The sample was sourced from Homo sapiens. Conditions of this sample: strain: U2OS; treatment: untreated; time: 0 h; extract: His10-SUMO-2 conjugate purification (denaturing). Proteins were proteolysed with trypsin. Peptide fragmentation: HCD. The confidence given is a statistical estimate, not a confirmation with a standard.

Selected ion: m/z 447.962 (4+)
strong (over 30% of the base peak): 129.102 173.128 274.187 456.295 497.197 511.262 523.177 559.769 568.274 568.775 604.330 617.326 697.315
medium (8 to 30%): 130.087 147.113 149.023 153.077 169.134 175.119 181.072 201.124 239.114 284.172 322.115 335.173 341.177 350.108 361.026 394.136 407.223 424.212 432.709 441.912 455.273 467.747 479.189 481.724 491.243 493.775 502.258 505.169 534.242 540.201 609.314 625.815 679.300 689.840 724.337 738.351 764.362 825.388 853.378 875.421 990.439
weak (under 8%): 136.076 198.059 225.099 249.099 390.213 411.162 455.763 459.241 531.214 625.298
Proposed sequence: [Carbamyl]-HTEELDSHLRDEHK
Conf.: 99%
Runners-up: none found
Elemental formula: C73H113N25O28 | Theoretical neutral mass: 1787.8187 Da | Source protein: Zinc finger protein 462 (ZNF462, Q96JM2) | Residues: 2339-2352
Ion assignments: y1 +K at 147.113, y2 +H at 284.172, y7++ at 467.747, y8++ +S at 511.262, y8+++ at 341.177, y9++ +D at 568.775, y11++ +EL at 689.840, b1 +[Carbamyl]-H at 181.072, b3 +TE at 411.162, b4 +E at 540.201, y1-H2O at 129.102, y1-NH3 at 130.087, y6-H2O++ at 390.213, y8-H2O++ at 502.258, y9-H2O++ at 559.769, a1 at 153.077